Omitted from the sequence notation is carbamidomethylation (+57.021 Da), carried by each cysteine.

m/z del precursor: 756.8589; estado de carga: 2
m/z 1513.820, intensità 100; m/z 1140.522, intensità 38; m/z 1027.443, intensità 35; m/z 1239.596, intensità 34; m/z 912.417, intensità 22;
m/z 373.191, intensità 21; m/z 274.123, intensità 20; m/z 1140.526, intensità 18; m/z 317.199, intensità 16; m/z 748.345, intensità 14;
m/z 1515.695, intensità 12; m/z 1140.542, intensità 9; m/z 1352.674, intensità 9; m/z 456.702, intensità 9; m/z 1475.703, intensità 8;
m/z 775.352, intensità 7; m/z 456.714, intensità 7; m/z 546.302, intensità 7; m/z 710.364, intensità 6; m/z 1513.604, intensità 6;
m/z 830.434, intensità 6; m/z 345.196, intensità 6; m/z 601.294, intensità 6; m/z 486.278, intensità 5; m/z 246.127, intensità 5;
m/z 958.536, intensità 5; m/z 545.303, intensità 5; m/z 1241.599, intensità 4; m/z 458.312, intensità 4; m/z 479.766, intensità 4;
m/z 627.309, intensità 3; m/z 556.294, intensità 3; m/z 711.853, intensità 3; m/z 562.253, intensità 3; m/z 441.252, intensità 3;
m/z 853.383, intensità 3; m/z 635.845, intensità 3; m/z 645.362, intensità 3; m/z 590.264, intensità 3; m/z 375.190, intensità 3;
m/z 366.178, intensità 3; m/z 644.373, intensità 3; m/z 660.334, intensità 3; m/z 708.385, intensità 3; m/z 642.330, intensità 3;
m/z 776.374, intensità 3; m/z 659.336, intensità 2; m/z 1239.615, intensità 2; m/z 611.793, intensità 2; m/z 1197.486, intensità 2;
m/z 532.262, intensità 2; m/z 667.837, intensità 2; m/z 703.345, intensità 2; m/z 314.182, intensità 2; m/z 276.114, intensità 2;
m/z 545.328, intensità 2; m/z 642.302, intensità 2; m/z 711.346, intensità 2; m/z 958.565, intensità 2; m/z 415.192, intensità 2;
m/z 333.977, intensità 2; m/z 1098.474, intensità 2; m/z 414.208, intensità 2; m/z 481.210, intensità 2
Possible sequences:
1. CLVLDHDDLDAAR [0.99]
Modified residues: only the fixed ones; Molecular formula: C62H101N19O23S; Precursor error: -0.4 ppm; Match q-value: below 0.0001; Protein: YbjN domain-containing protein (CCNA_00867, A0A0H3C5S4); Species: Caulobacter vibrioides; Measured neutral mass: 1511.703 Da; Order not fixed by the main ion series: L9-D10, A11-R13
Marked peaks: 246.127 a2, 274.123 b2, 317.199 y3, 345.196 a3, 366.178 internal LDH, 373.191 b3, 414.208 y4-H2O, 415.192 y4-NH3, 456.714 y8++, 486.278 b4, 545.303 y5, 562.253 y10-NH3++, 601.294 b5, 611.793 y11-NH3++, 642.330 y6-H2O, 660.334 y6, 667.837 y12-H2O++, 748.345 parent-NH3++, 775.352 y7, 853.383 b7, 912.417 y8, 1027.443 y9, 1140.526 y10, 1239.596 y11, 1352.674 y12

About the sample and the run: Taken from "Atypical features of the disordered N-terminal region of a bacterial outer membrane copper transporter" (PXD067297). The sample was prepared from Caulobacter vibrioides NA1000. Sample details: strain: NA1000; medium: PYE. Protein digestion was performed with trypsin. Acquisition was done on timsTOF Pro.